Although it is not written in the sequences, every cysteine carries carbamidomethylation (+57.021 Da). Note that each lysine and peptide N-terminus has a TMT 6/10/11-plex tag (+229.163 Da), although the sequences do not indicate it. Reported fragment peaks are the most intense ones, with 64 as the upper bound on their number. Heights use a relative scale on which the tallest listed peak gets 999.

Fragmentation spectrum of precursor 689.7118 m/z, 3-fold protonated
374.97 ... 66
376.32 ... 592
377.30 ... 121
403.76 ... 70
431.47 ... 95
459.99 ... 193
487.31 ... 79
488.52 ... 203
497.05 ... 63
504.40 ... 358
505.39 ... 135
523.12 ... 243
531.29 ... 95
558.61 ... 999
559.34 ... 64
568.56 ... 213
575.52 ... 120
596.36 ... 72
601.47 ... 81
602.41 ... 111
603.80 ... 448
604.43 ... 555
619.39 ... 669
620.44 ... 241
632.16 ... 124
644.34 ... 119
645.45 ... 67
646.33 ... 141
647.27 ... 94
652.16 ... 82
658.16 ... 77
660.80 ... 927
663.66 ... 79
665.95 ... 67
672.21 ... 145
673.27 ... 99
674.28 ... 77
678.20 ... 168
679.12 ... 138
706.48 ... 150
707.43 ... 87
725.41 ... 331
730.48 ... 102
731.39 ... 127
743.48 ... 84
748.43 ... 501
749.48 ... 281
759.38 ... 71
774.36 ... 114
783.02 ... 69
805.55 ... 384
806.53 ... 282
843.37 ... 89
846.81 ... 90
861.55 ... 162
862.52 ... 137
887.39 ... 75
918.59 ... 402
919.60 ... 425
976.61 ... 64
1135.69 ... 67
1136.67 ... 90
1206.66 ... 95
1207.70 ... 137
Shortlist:
1. FQ(+0.98)SIVIGCALEDQK	95%
Chemical formula: C86[13C]8H153N19[15N]2O28S
Share of listed intensity explained: 56%
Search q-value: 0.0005
Observed mass: 2066.114 Da
Residues whose order the peaks leave open: F1-I4
Matched peaks:
mz,ion
376.32,y(1) +K
504.40,y(2) +Q
619.39,y(3) +D
748.43,y(4) +E
374.97,y(4)^2+
861.55,y(5) +L
431.47,y(5)^2+
575.52,y(8)^2+ +GCA
632.16,y(9)^2+ +I
706.48,b(4)
805.55,b(5) +V
918.59,b(6) +I
459.99,b(6)^2+
488.52,b(7)^2+ +G
1135.69,b(8) +C
568.56,b(8)^2+
1206.66,b(9) +A
603.80,b(9)^2+
660.80,b(10)^2+ +L
846.81,b(13)^2+ +EDQ
487.31,y(2)-NH3
602.41,y(3)-NH3
730.48,y(4)-H2O
731.39,y(4)-NH3
559.34,b(8)-H2O^2+
505.39,y(2) iso1
620.44,y(3) iso1
707.43,b(4) iso1
749.48,y(4) iso1

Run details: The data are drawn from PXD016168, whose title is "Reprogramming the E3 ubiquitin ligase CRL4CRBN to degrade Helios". Organism(s): Homo sapiens. Sample conditions: run type: fraction series; strain: Jurkat; material: cells; health: T-cell acute lymphoblastic leukemia cell line; time: 4 hours; tmt channels: vehicle (DMSO) x3, ALV1 1 µM, ALV2 1 µM; fraction: 23. Protein digestion was performed with trypsin. Recorded with CID fragmentation (instrument: Orbitrap Fusion Lumos). Expect fragment mass errors of up to 0.5 m/z.